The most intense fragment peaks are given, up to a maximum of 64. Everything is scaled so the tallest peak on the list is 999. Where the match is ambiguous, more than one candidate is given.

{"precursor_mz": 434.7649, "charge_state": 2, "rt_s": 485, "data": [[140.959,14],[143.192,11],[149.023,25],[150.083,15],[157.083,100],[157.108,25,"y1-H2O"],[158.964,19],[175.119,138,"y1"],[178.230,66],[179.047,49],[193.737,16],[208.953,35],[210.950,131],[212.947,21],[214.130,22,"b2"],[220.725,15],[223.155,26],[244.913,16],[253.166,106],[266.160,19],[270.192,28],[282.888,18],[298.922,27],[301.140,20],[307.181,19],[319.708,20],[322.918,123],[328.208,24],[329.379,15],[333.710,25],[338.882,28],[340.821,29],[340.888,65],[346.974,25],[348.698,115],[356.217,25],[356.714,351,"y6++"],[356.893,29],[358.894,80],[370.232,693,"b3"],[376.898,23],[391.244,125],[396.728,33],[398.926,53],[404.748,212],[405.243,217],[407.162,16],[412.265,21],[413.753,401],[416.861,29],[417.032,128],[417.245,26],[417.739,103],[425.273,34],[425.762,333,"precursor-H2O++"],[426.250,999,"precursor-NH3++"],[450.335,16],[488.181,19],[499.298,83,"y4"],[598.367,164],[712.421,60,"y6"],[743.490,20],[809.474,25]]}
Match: RGRPQVR
Match probability: 55%
Measured neutral mass: 867.515 Da

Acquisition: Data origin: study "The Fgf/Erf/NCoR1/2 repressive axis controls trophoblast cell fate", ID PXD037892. The material is from Mus musculus. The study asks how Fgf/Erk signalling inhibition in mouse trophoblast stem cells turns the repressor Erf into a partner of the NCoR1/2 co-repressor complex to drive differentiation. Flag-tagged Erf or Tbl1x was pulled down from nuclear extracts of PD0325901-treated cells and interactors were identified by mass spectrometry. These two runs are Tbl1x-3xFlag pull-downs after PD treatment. Conditions of this sample: strain: TSGFP trophoblast stem cell line; material: trophoblast stem cells; genotype: Tbl1x-3xFlag overexpression; treatment: PD0325901; dose: 3 µM; extract: anti-FLAG co-immunoprecipitation of nuclear extract, on-bead digest; method: Orbitrap Fusion Lumos. Digestion enzyme: trypsin. The fragments were produced by HCD.